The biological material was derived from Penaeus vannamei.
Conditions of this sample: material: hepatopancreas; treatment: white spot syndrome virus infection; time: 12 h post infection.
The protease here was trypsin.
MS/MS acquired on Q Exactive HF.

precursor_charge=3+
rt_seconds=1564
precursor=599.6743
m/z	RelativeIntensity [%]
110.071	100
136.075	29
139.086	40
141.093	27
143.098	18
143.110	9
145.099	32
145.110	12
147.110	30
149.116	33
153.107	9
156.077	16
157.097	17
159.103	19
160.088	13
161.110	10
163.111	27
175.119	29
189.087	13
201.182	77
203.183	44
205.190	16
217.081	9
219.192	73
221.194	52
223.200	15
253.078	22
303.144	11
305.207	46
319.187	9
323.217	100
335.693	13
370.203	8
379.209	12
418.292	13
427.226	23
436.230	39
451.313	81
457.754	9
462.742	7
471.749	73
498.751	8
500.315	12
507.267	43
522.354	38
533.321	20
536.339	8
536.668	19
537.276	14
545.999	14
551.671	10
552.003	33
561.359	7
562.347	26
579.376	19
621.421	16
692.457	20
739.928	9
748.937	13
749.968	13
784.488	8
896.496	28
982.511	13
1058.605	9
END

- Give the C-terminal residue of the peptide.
  K = lysine.

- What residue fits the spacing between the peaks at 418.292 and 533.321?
  A residue mass of 115.027, that of aspartate (D), matches the observed gap of 115.029.

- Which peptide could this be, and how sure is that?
  (+304.21)-LDHSNAAYVAK(+304.21) (near certain, 99%)

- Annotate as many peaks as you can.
  451.31 = y(1)+ | 522.35 = y(2)+ | 621.42 = y(3)+ | 784.49 = y(4)+ | 418.29 = b(1)+ | 533.32 = b(2)+ | 335.69 = b(3)++ | 379.21 = b(4)++ | 436.23 = b(5)++ | 471.75 = b(6)++ | 507.27 = b(7)++ | 370.20 = b(4)-H2O++ | 427.23 = b(5)-H2O++ | 462.74 = b(6)-H2O++ | 498.75 = b(7)-NH3++ | 110.07 = imm(H) | 136.08 = imm(Y)

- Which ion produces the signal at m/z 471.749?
  The peak at m/z 471.749 is b(6)++: the first 6 residues (LDHSNA), charge 2+.

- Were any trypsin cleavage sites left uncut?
  Missed cleavages: none.

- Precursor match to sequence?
  The computed m/z is 599.6753; the error is therefore -1.7 ppm.

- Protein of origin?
  Fatty-acid amide hydrolase 2 (C7M84_015489, A0A3R7SM14), residues 391 to 401.